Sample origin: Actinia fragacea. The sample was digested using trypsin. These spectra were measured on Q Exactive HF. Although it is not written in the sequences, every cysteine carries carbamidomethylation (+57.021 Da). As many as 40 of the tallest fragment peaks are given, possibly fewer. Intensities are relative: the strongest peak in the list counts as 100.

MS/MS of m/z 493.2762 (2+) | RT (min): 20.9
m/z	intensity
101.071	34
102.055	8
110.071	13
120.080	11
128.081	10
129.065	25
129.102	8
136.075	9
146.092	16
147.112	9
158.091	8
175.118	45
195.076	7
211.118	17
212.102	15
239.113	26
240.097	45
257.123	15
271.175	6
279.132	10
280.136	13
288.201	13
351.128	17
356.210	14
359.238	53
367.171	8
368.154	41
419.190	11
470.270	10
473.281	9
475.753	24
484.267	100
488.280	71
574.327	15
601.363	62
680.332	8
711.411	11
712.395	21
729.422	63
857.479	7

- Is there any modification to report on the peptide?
  Negative.

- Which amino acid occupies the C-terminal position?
  That is arginine (R).

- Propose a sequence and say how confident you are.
  QQQLEALR
Confidence: very strong
Close rivals: none close

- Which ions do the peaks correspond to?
  a1 at 101.071, imm(E) at 102.055, y1-NH3 at 158.091, y1 at 175.118, b2-H2O at 239.113, b2-NH3 at 240.097, b2 at 257.123, y2-NH3 at 271.175, y2 at 288.201, y6-H2O 2+ at 356.210, y3 at 359.238, b3-H2O at 367.171, b3-NH3 at 368.154, y4-H2O at 470.270, precursor-H2O 2+ at 484.267, y4 at 488.280, y5 at 601.363, b6-H2O at 680.332, y6-H2O at 711.411, y6-NH3 at 712.395, y6 at 729.422, y7 at 857.479

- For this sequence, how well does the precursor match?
  Theoretical m/z = 493.2749, thus error = +2.6 ppm.